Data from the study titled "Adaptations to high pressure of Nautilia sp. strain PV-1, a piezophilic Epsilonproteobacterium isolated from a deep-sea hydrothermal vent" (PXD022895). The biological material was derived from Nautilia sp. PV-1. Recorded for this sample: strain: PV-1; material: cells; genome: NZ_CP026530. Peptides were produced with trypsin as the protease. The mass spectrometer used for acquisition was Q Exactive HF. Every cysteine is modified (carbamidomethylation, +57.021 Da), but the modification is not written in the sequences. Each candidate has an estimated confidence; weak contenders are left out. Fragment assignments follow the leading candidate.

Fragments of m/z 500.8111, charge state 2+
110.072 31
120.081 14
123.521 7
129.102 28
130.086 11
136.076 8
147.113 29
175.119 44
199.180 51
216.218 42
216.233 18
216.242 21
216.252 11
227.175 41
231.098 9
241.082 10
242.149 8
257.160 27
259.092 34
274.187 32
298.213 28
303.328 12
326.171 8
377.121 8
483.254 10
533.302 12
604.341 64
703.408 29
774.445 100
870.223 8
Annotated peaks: 175.119 y1 +R, 274.187 y2 +V, 533.302 y5 +TSA, 604.341 y6 +A, 703.408 y7 +V, 774.445 y8 +A, 227.175 b2 +IL, 298.213 b3 +A, 257.160 y2-NH3, 199.180 a2, 242.149 internal AVA
Proposed sequence: ILAVATSAVR [99%]
PTMs: none | Chemical formula: C44H81N13O13 | Precursor error: -0.0 ppm | Backbone bonds with an ion: 6 of 9 | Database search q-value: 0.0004 | Protein match: Guanosine pentaphosphate phosphohydrolase gppa (NAMH_0206, B9L7M2) | Stretches of unproven order: T6-A8